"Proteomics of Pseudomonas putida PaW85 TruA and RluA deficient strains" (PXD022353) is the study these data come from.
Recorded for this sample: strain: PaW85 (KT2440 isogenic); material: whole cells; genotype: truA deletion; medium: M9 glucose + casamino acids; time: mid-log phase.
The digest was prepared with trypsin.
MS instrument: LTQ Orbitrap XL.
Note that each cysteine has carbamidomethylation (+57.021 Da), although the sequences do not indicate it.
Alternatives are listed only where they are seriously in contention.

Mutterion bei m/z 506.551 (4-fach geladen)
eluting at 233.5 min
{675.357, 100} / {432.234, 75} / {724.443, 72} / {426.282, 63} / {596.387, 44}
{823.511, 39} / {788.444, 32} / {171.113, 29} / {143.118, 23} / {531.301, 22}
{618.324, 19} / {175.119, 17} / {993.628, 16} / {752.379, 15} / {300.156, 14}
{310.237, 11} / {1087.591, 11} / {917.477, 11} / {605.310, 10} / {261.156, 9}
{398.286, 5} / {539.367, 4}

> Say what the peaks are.
175.119 y1
432.234 y3
531.301 y4
618.324 y5
675.357 y6
788.444 y7
917.477 y8
1087.591 y10
426.282 b4
539.367 b5
596.387 b6
724.443 b8
823.511 b9
993.628 b11
398.286 a4
143.118 LG-CO internal
171.113 LG internal
300.156 GLE internal

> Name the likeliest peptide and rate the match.
RLGVIGAGVIGLELGSVWAR
Confidence: 0.99

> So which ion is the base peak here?
m/z 675.357 corresponds to y6, i.e. the last 6 residues (GSVWAR), charge 1+.

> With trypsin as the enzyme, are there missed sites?
1, on the C-terminal side of R1.

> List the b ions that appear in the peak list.
b4, b5, b6, b8, b9 and b11.

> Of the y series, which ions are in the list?
y1, y3, y4, y5, y6, y7, y8 and y10.